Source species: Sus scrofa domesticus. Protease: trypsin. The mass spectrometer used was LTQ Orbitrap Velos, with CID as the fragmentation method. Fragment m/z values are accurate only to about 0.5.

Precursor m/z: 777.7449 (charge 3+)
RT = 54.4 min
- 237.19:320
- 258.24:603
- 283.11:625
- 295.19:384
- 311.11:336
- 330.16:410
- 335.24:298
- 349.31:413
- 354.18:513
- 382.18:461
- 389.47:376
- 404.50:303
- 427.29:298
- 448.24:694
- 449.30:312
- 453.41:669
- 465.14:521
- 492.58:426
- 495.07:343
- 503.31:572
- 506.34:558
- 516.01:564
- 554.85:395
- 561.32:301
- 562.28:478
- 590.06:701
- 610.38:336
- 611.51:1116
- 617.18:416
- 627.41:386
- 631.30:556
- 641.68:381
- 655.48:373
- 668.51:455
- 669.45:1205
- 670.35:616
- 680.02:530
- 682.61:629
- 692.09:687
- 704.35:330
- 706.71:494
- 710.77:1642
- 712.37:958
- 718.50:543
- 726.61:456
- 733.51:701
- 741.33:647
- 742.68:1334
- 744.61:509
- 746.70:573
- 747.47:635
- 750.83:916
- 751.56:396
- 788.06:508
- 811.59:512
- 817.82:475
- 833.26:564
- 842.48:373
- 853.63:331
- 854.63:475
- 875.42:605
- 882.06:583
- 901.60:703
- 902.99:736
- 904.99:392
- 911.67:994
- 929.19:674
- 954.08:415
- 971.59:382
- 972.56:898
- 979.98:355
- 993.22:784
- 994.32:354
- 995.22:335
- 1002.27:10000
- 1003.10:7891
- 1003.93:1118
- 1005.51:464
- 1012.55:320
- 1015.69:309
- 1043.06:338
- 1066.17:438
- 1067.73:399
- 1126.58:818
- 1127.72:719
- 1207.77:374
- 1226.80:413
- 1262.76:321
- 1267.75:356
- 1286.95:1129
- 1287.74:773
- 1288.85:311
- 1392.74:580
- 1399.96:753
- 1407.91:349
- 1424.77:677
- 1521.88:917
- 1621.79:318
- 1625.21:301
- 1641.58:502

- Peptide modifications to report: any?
  Yep: carbamidomethylation on C11.

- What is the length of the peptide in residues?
  A total of 20 residues.

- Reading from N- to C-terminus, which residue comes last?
  Lysine, symbol K.

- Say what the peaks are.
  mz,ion
389.47,y3 +LEK
750.83,y6 +TFL
1126.58,y9 +NYV
1286.95,y10 +C(+57.02)
712.37,y11++ +H
1002.27,y17++
611.51,b6
710.77,b7 +V
1127.72,y9 13C

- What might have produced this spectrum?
  LSKPGQVTPHC(+57.02)NYVTFLLEK - 0.99

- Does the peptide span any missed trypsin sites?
  None were missed.

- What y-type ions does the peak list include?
  y3, y6, y9, y10, y11 and y17.